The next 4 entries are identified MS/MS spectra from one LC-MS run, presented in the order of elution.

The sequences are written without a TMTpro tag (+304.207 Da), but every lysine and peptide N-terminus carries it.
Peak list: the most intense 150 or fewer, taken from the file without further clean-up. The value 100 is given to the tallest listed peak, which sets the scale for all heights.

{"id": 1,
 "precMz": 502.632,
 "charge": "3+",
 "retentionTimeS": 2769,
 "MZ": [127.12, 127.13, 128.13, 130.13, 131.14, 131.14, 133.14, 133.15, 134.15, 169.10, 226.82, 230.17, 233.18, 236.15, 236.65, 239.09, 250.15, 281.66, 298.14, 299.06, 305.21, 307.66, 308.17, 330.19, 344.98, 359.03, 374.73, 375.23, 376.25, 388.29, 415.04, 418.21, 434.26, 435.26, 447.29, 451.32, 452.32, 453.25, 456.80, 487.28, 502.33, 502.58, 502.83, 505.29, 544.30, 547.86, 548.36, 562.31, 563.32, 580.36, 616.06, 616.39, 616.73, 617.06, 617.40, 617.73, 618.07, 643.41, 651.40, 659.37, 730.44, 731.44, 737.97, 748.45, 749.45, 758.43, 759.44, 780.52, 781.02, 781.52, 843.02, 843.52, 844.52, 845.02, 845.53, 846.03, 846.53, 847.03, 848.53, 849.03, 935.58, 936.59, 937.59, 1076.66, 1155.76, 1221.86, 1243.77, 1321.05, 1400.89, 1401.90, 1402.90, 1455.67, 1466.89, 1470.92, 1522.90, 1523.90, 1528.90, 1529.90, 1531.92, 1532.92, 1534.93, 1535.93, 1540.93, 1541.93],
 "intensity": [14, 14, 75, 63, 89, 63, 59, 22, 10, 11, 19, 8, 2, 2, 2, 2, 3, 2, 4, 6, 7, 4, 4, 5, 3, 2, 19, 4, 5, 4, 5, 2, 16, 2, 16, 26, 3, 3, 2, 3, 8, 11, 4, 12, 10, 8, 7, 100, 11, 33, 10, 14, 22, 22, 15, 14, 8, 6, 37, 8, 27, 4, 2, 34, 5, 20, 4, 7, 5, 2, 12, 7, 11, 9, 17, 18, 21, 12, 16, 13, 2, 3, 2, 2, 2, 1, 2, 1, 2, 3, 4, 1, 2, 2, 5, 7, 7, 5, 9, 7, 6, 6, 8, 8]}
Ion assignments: 451.32 = y1; 580.36 = y2; 651.40 = y3; 748.45 = y4; 374.73 = y4^2; 434.26 = b1; 505.29 = b2; 562.31 = b3; 659.37 = b4; 758.43 = b5; 730.44 = y4-18; 487.28 = b2-18; 544.30 = b3-18; 169.10 = int PA; 298.14 = int PAE; 305.21 = tag ion; 127.12 = tag reporter; 127.13 = tag reporter; 128.13 = tag reporter; 130.13 = tag reporter; 131.14 = tag reporter; 131.14 = tag reporter; 133.14 = tag reporter; 133.15 = tag reporter; 134.15 = tag reporter; 375.23 = y4^2+i; 435.26 = b1+i; 452.32 = y1+i; 563.32 = b3+i; 731.44 = y4-18+i; 749.45 = y4+i; 759.44 = b5+i
Possible peptides:
- EAGPVPAEK	99%
Mods: only the fixed ones | Chemical formula: C55[13C]14H114N12[15N]4O20 | Monoisotopic mass: 1504.8746 Da | From protein: carbonic anhydrase (Bd1735, Q6MMA1) | Residues: 143-151 | Observed mass: 1504.874 Da | Stretches of unproven order: none

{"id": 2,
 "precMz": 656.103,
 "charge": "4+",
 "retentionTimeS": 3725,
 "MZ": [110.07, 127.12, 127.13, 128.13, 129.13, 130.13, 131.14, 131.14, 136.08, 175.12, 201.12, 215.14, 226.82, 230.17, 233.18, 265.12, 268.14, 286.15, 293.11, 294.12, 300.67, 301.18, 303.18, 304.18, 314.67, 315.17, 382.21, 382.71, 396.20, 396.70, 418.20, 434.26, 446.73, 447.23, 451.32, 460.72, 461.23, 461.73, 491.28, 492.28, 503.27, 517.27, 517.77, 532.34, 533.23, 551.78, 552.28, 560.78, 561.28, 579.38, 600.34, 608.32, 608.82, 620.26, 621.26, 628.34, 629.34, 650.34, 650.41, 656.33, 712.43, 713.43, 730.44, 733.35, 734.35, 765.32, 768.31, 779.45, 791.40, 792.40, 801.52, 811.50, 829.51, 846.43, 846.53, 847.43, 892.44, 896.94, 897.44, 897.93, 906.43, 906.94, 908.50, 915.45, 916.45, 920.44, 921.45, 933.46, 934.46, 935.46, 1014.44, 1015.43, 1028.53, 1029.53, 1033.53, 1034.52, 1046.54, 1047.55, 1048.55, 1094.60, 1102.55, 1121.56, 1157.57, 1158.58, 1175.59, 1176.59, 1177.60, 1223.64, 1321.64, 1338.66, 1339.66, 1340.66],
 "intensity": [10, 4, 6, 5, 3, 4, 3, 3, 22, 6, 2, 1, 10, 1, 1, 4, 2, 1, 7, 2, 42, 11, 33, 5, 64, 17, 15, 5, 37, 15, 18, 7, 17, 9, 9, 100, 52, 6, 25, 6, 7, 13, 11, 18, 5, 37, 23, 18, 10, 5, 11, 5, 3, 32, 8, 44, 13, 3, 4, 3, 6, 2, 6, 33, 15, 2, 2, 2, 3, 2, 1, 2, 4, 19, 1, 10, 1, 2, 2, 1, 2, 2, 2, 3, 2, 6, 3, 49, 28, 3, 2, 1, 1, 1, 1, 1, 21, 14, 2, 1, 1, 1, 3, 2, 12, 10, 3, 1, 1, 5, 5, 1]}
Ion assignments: 451.32 = y1; 579.38 = y2; 650.41 = y3; 779.45 = y4; 908.50 = y5; 1094.60 = y7; 1223.64 = y8; 896.94 = y15^2; 532.34 = b3; 730.44 = b5; 829.51 = b6; 712.43 = b5-18; 811.50 = b6-18; 801.52 = a6; 127.12 = tag reporter; 127.13 = tag reporter; 128.13 = tag reporter; 129.13 = tag reporter; 130.13 = tag reporter; 131.14 = tag reporter; 131.14 = tag reporter; 713.43 = b5-18+i; 897.44 = y15^2+i
Possible peptides:
- AGVPTVPGSDGGVESVEEAQK	90%
Mods: only the fixed ones | Chemical formula: C100[13C]14H187N25[15N]4O40 | Monoisotopic mass: 2620.3841 Da | From protein: Pyruvate carboxylase (Bd3861, Q6MGR3) | Residues: 128-148 | Observed mass: 2620.383 Da | Stretches of unproven order: A1-V3, P4-T5, P7-V13, S15-V16
Looks chimeric with: EGHYEISLLSDDGAR (3+, m/z 656.00): 175.12 = y1; 303.18 = y3; 418.20 = y4; 491.28 = b2; 533.23 = y5; 620.26 = y6; 628.34 = b3; 733.35 = y7; 791.40 = b4; 846.43 = y8; 920.44 = b5; 933.46 = y9; 1033.53 = b6; 1046.54 = y10; 1175.59 = y11; 1338.66 = y12

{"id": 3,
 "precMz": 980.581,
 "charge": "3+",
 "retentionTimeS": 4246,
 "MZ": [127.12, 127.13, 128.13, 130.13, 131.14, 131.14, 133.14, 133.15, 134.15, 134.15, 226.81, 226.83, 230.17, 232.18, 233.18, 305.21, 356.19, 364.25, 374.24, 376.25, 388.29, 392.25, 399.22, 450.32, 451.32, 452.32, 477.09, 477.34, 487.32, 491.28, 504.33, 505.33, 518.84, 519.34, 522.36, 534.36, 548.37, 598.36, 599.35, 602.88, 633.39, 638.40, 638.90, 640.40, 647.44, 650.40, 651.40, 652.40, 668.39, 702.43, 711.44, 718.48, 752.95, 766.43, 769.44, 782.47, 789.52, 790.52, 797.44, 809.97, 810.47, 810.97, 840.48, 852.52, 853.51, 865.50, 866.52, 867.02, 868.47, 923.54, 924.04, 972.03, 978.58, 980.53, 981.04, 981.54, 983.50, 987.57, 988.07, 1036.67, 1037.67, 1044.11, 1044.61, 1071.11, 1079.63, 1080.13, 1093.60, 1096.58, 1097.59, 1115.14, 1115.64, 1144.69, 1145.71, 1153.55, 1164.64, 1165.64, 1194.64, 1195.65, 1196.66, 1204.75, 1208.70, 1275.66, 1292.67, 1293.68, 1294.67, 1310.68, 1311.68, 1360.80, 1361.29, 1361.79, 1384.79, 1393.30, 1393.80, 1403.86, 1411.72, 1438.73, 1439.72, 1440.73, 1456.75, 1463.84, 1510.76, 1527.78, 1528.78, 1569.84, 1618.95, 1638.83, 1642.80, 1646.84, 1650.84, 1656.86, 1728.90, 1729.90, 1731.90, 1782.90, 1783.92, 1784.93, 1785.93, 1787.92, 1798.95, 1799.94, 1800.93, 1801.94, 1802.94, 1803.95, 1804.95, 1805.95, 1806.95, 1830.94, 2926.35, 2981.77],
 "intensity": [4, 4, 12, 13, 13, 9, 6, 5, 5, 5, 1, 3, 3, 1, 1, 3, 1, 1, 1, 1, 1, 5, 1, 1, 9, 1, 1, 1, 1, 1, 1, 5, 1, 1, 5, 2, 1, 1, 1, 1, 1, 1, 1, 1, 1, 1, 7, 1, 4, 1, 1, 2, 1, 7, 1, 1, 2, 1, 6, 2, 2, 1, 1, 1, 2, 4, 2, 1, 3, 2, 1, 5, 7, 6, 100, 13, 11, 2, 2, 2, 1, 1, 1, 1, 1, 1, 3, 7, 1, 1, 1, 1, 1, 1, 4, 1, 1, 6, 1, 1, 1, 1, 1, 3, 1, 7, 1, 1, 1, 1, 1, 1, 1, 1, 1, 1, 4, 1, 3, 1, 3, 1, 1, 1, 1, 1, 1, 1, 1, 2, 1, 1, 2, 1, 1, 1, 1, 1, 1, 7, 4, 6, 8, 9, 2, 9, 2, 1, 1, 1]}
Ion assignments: 451.32 = y1; 598.36 = y2; 711.44 = y3; 782.47 = y4; 853.51 = y5; 1208.70 = y8; 376.25 = b1; 491.28 = b2; 1036.67 = b4; 518.84 = b4^2; 1204.75 = b6; 602.88 = b6^2; 638.40 = b7^2; 702.43 = b8^2; 752.95 = b9^2; 1618.95 = b10; 809.97 = b10^2; 866.52 = b11^2; 923.54 = b12^2; 987.57 = b13^2; 1044.11 = b14^2; 1079.63 = b15^2; 1115.14 = b16^2; 534.36 = y2-64; 647.44 = y3-64; 718.48 = y4-64; 789.52 = y5-64; 1144.69 = y8-64; 1071.11 = b15-17^2; 356.19 = int INQ; 305.21 = tag ion; 127.12 = tag reporter; 127.13 = tag reporter; 128.13 = tag reporter; 130.13 = tag reporter; 131.14 = tag reporter; 131.14 = tag reporter; 133.14 = tag reporter; 133.15 = tag reporter; 134.15 = tag reporter; 134.15 = tag reporter; 452.32 = y1+i; 519.34 = b4^2+i; 599.35 = y2+i; 638.90 = b7^2+i; 790.52 = y5-64+i; 810.47 = b10^2+i; 810.97 = b10^2+2i; 867.02 = b11^2+i; 924.04 = b12^2+i; 988.07 = b13^2+i; 1037.67 = b4+i; 1044.61 = b14^2+i; 1080.13 = b15^2+i; 1115.64 = b16^2+i
Possible peptides:
- ADLKPAAQTNINQLAAIM(ox)K	99%
Mods: oxidation on M18 | Chemical formula: C111[13C]21H226N28[15N]6O37S | Monoisotopic mass: 2938.7095 Da | From protein: Putative outer membrane protein (yiaD, Q6MJK7) | Residues: 109-127 | Observed mass: 2938.721 Da | Stretches of unproven order: L3-K4, P5-A6
Looks chimeric with: SLYEADLVDEAK (2+, m/z 981.04): 505.33 = b2; 522.36 = y2; 651.40 = y3; 668.39 = b3; 766.43 = y4; 797.44 = b4; 865.50 = y5; 868.47 = b5; 978.58 = y6; 983.50 = b6; 1093.60 = y7; 1096.58 = b7; 1164.64 = y8; 1195.65 = b8; 1293.68 = y9; 1310.68 = b9; 1439.72 = b10; 1456.75 = y10; 1510.76 = b11; 1569.84 = y11

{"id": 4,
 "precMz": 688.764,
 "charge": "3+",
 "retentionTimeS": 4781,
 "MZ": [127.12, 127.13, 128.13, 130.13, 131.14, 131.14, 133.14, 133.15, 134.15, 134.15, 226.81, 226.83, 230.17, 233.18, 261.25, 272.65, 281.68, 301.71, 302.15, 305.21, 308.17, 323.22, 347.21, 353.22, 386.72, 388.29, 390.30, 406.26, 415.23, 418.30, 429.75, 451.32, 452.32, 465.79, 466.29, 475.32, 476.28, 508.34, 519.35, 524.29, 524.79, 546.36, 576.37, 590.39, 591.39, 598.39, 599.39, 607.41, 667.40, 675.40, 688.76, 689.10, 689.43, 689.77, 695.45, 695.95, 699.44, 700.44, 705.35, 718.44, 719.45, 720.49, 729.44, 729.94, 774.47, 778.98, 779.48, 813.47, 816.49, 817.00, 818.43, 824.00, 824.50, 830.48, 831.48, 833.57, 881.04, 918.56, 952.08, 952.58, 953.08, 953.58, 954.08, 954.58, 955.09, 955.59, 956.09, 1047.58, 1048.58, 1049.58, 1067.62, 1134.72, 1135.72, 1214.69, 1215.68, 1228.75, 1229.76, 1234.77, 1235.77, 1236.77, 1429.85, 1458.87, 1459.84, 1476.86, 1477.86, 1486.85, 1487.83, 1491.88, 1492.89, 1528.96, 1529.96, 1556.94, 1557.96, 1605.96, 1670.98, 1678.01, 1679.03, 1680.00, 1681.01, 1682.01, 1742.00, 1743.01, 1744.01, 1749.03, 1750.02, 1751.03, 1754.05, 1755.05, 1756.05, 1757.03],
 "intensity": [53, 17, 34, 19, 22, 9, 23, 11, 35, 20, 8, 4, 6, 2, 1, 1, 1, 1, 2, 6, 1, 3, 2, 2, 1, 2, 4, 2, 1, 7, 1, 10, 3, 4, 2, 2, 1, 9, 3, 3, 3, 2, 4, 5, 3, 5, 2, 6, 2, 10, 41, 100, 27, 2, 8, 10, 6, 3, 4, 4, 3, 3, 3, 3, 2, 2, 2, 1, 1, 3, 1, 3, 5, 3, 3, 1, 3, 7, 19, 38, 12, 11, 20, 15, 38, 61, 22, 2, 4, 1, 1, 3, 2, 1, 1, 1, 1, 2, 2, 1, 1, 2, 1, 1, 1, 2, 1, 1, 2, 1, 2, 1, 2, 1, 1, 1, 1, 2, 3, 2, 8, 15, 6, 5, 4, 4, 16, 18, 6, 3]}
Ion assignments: 451.32 = y1; 508.34 = y2; 607.41 = y3; 720.49 = y4; 833.57 = y5; 1134.72 = y8; 695.45 = y10^2; 824.00 = y13^2; 418.30 = b1; 475.32 = b2; 546.36 = b3; 675.40 = b4; 774.47 = b5; 465.79 = b6^2; 729.44 = b11^2; 1556.94 = b12; 778.98 = b12^2; 590.39 = y3-17; 1067.62 = b8-17; 1214.69 = b9-17; 390.30 = a1; 1528.96 = a12; 688.76 = precursor^3; 305.21 = tag ion; 127.12 = tag reporter; 127.13 = tag reporter; 128.13 = tag reporter; 130.13 = tag reporter; 131.14 = tag reporter; 131.14 = tag reporter; 133.14 = tag reporter; 133.15 = tag reporter; 134.15 = tag reporter; 134.15 = tag reporter; 452.32 = y1+i; 466.29 = b6^2+i; 591.39 = y3-17+i; 689.10 = precursor^3+i; 689.43 = precursor^3+2i; 689.77 = precursor^3+3i; 695.95 = y10^2+i; 729.94 = b11^2+i; 779.48 = b12^2+i; 824.50 = y13^2+i; 1135.72 = y8+i; 1215.68 = b9-17+i; 1529.96 = a12+i
Possible peptides:
- IGAEVRPGFILVGK	99%
Mods: only the fixed ones | Chemical formula: C84[13C]14H164N20[15N]4O23 | Monoisotopic mass: 2063.2752 Da | From protein: DNA-directed RNA polymerase subunit beta (rpoB, Q6MJ09) | Residues: 895-908 | Observed mass: 2063.270 Da | Stretches of unproven order: P7-F9
Looks chimeric with: TLAQTGNGWMTFK (3+, m/z 688.38): 519.35 = b2; 598.39 = y2; 699.44 = y3; 718.44 = b4; 830.48 = y4; 1047.58 = b8

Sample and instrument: The sample was sourced from Bdellovibrio bacteriovorus HD100. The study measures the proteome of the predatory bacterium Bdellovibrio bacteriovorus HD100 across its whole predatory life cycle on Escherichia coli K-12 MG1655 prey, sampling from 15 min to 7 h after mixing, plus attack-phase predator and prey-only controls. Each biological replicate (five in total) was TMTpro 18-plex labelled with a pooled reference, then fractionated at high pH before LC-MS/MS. Cell pellets boiled in SDS/DTT, SP3 cleanup, trypsin digestion, TMTpro 18-plex labelling with pooled reference, high-pH reversed-phase prefractionation into 9 pools, nano-LC C18 DDA on Orbitrap with HCD. Experimental condition: strain: HD100 and K-12 MG1655; material: cell pellet; genotype: wild type; medium: Ca/HEPES buffer. Peptides were generated by digestion with trypsin. Tandem mass spectra were obtained on Orbitrap Fusion Lumos.